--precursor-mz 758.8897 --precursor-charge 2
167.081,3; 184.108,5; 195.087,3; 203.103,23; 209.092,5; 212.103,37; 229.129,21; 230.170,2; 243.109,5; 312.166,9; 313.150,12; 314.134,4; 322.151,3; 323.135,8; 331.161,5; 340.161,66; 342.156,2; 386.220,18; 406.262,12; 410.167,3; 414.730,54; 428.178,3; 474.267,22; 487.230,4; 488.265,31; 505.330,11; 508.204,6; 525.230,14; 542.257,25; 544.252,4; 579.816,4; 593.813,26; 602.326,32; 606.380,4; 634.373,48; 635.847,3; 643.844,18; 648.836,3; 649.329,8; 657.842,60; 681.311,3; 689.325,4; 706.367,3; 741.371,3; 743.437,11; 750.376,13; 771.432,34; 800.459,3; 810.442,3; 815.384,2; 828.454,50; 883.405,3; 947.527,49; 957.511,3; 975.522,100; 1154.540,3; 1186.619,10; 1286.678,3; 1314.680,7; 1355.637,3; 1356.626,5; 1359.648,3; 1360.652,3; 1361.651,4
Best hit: [+304.2071]-TVEHGFPNQPS
How sure: confident
Elemental formula: C61[13C]7H102N16[15N]2O21 | Matched intensity: 80% | Bond coverage: 9 of 10 | From protein: Lethal(2) giant larvae protein homolog 1 (Llgl1, Q80Y17) | Residues: 28-38 | Species: Mus musculus | Termini: one end was not made by the enzyme
Fragment assignments:
167.081,3 (none); 184.108,5 (int PN-CO); 195.087,3 (int HG); 203.103,23 (y2); 209.092,5 (none); 212.103,37 (int PN); 229.129,21 (none); 230.170,2 (none); 243.109,5 (int NQ); 312.166,9 (none); 313.150,12 (y3-H2O); 314.134,4 (y3-NH3); 322.151,3 (none); 323.135,8 (none); 331.161,5 (y3); 340.161,66 (int PNQ); 342.156,2 (int HGF); 386.220,18 (none); 406.262,12 (b1); 410.167,3 (none); 414.730,54 (b5(2+)); 428.178,3 (y4-NH3); 474.267,22 (none); 487.230,4 (int FPNQ); 488.265,31 (b6(2+)); 505.330,11 (b2); 508.204,6 (none); 525.230,14 (y5-NH3); 542.257,25 (y5); 544.252,4 (none); 579.816,4 (none); 593.813,26 (b8(2+)); 602.326,32 (none); 606.380,4 (a3); 634.373,48 (b3); 635.847,3 (none); 643.844,18 (none); 648.836,3 (b9-H2O(2+)); 649.329,8 (b9-NH3(2+)); 657.842,60 (b9(2+)); 681.311,3 (none); 689.325,4 (y6); 706.367,3 (b10(2+)); 741.371,3 (none); 743.437,11 (a4); 750.376,13 (parent-NH3(2+)); 771.432,34 (b4); 800.459,3 (a5); 810.442,3 (b5-H2O); 815.384,2 (none); 828.454,50 (b5); 883.405,3 (y8); 947.527,49 (a6); 957.511,3 (b6-H2O); 975.522,100 (b6); 1154.540,3 (none); 1186.619,10 (b8); 1286.678,3 (a9); 1314.680,7 (b9); 1355.637,3 (none); 1356.626,5 (none); 1359.648,3 (none); 1360.652,3 (none); 1361.651,4 (none)

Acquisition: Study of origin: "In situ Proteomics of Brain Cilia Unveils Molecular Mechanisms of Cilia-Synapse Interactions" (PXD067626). The sample analysed here came from Mus musculus. Recorded for this sample: extract: streptavidin-enriched biotinylated proteins; fraction: fraction 4. The proteins had been digested by trypsin. For these spectra the fragmentation method was HCD.